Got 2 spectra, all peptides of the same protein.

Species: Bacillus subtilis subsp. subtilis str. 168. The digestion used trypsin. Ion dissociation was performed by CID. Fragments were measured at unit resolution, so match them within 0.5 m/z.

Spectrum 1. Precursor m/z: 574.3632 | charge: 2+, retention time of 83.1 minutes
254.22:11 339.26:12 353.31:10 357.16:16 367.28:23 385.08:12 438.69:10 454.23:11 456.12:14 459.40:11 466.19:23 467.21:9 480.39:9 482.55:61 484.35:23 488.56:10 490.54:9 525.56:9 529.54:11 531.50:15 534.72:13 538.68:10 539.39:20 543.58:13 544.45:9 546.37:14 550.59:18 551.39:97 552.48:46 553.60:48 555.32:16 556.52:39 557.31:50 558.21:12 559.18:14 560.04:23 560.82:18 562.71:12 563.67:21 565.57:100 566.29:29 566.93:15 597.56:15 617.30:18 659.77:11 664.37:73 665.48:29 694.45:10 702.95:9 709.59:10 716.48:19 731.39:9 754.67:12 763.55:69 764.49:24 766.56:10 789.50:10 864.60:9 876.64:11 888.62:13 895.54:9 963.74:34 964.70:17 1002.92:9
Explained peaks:
254.22	b3-18
367.28	b4-18
454.23	y3
482.55	y8^2+
484.35	b5
551.39	y4
552.48	y4 iso1
565.57	precursor-18^2+
664.37	y5
665.48	y5 iso1
694.45	b7
763.55	y6
764.49	y6 iso1
876.64	y7
888.62	b8
963.74	y8
964.70	y8 iso1
Suggested sequence: ALSLVLPH(+57.02)LK, probability 90%

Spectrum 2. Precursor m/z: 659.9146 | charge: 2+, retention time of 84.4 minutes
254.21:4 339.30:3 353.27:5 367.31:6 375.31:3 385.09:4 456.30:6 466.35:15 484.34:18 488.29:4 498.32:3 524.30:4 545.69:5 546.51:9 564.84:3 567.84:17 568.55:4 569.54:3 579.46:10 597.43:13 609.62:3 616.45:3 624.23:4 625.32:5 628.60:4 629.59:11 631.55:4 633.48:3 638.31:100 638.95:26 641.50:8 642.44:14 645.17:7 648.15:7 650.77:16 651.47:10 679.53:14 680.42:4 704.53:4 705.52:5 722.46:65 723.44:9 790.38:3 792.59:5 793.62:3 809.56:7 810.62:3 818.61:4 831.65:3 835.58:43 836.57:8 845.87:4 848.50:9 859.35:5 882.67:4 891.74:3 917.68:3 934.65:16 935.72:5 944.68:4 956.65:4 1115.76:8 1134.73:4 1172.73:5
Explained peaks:
254.21	b3-18
367.31	b4-18
375.31	y3
456.30	a5
466.35	b5-18
484.34	b5
488.29	y4
567.84	y10^2+
579.46	b6-18
597.43	b6
625.32	y5
650.77	precursor-18^2+
705.52	y6-17
722.46	y6
723.44	y6 iso1
818.61	y7-17
831.65	b8
835.58	y7
836.57	y7 iso1
917.68	y8-17
934.65	y8
935.72	y8 iso1
944.68	b9
1115.76	b10
1134.73	y10
1172.73	b11
Suggested sequence: ALSLVLPHLK(+43.01)GK, probability 90%

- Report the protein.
  Glyceraldehyde-3-phosphate dehydrogenase 2 (gapB, O34425).

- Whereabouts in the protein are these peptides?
  ALSLVLPHLK (215-224), ALSLVLPHLKGK (215-226).

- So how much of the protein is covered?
  Coverage 4% (12/340 residues).